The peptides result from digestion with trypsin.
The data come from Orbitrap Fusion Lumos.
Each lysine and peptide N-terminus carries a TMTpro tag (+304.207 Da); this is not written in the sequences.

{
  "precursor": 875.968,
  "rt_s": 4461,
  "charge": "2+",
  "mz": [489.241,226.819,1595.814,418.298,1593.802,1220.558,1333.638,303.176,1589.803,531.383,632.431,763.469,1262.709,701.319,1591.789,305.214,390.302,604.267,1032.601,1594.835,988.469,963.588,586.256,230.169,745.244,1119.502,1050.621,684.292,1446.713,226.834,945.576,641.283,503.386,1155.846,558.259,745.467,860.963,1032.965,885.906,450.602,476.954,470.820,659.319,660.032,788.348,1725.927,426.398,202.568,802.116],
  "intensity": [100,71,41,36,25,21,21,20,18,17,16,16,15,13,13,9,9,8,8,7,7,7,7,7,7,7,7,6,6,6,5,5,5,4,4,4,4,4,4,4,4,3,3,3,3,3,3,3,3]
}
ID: LITMISSPN(+0.98)GEQR - 70% or LITMLSSPN(+0.98)GEQR - 25%
Mass alone cannot separate the I and L versions.
Identified fragments, taking the likeliest candidate:
303.176 → y2
305.214 → intact tag
390.302 → a1
418.298 → b1
489.241 → y4
503.386 → a2
531.383 → b2
586.256 → y5-H2O
604.267 → y5
632.431 → b3
684.292 → y6-NH3
701.319 → y6
745.467 → b4-H2O
763.469 → b4
788.348 → y7
945.576 → b6-H2O
963.588 → b6
988.469 → y9
1032.601 → b7-H2O
1050.621 → b7
1119.502 → y10
1220.558 → y11
1262.709 → b9
1333.638 → y12